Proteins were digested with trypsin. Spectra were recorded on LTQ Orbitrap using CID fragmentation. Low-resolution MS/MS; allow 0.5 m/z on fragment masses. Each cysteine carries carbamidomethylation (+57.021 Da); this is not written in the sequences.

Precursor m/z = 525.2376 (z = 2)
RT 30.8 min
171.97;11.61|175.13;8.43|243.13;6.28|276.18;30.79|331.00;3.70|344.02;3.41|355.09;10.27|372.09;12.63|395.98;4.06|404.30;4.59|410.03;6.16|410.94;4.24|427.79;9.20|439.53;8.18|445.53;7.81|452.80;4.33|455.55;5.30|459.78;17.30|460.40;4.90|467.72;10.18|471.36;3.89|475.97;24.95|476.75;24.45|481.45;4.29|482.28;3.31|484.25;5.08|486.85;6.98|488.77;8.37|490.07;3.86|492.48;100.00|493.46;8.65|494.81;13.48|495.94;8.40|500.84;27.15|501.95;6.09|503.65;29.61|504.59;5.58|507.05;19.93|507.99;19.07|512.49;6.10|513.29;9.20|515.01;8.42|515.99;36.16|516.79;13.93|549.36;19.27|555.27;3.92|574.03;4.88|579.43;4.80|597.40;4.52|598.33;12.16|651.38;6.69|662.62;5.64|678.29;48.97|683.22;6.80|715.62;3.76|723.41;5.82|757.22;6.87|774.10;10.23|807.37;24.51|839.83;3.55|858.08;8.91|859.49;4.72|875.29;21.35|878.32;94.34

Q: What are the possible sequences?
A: {"[Carbamyl]-QAEECITR": "highly likely, 90%"}

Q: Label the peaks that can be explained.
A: 878.32 -> y7 | 678.29 -> y5 | 515.99 -> precursor-H2O^2+ | 276.18 -> y2 | 807.37 -> y6 | 875.29 -> b7 | 549.36 -> y4 | 372.09 -> b3 | 171.97 -> b1 | 355.09 -> b3-NH3 | 774.10 -> b6 | 175.13 -> y1 | 757.22 -> b6-NH3 | 243.13 -> b2 | 484.25 -> b4-NH3 | 404.30 -> y6^2+ | 344.02 -> a3

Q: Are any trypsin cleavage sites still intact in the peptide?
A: Missed cleavages: none.